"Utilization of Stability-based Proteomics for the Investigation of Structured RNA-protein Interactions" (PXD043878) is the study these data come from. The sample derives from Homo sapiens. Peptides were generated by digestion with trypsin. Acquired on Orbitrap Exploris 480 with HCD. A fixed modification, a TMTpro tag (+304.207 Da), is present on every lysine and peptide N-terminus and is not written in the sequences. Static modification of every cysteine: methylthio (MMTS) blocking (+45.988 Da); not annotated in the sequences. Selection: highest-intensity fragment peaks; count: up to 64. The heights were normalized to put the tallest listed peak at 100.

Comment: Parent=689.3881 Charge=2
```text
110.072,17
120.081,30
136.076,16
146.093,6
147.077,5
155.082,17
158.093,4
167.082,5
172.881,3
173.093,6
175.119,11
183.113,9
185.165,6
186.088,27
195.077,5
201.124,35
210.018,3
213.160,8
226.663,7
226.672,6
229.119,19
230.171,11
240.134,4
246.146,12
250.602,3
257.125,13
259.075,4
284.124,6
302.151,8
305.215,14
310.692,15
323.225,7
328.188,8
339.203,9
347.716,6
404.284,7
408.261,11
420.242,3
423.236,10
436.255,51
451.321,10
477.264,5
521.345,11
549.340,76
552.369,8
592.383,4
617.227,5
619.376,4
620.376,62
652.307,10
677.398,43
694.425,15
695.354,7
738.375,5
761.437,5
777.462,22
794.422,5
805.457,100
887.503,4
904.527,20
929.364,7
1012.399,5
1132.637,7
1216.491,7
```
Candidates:
* MIAGQVLDIN, probability 99%
Molecular formula: C54[13C]7H105N13[15N]2O18S
Calculated monoisotopic mass: 1376.7658 Da
Precursor mass error: -3.0 ppm
Intensity explained: 58%
Cleavages seen: 7 of 9
Neutral mass: 1376.762 Da
Termini: one end was not made by the enzyme
Stretches of unproven order: L7-D8, I9-N10
Peak annotations:
* 158.093 = internal-GQ-CO
* 185.165 = internal-VL-CO
* 186.088 = internal-GQ
* 213.160 = internal-VL
* 229.119 = y2-NH3
* 246.146 = y2
* 257.125 = internal-AGQ
* 305.215 = intact tag
* 328.188 = internal-VLD
* 408.261 = a1
* 436.255 = b1
* 521.345 = a2
* 549.340 = b2
* 592.383 = a3
* 620.376 = b3
* 677.398 = b4
* 777.462 = a5
* 805.457 = b5
* 887.503 = b6-NH3
* 904.527 = b6
* 1132.637 = b8